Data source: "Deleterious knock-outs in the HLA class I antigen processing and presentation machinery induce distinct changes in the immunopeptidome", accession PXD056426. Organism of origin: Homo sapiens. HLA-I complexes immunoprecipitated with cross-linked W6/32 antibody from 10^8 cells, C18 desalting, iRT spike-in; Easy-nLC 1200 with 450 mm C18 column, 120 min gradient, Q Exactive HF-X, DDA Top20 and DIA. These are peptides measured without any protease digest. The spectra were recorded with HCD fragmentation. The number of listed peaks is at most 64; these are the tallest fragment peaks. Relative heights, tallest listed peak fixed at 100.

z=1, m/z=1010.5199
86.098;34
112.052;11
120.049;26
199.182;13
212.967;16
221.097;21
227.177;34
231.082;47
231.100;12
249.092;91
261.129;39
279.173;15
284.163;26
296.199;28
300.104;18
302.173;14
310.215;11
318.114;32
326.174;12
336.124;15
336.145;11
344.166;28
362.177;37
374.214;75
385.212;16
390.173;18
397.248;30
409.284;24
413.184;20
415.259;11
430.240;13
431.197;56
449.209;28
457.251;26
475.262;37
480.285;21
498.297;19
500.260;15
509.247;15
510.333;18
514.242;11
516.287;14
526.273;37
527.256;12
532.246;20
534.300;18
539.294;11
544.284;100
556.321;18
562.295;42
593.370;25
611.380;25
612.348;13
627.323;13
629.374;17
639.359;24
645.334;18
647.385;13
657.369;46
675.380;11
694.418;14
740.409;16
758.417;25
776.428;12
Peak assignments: 544.284 b5-H2O | 374.214 b3 | 657.369 b6-H2O | 562.295 b5 | 475.262 b4 | 362.177 int. LM(+15.99)T | 227.177 b2 | 86.098 Imm-L/I | 318.114 int. M(+15.99)TS-H2O | 344.166 int. LM(+15.99)T-H2O | 449.209 int. LM(+15.99)TS | 284.163 int. TSL-H2O | 457.251 b4-H2O | 758.417 b7-H2O | 611.380 b6-CH4SO | 498.297 b5-CH4SO | 534.300 a5 | 336.124 int. M(+15.99)TS | 302.173 int. TSL | 647.385 a6 | 199.182 a2 | 776.428 b7 | 336.145 y3 | 675.380 b6 | 310.215 b3-CH4SO
Hits:
  LLM(+15.99)TSLTES (0.99)
Precursor error: +12.3 ppm
Intensity explained: 46%
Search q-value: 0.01
Organism: Homo sapiens
Residues whose order the peaks leave open: E8-S9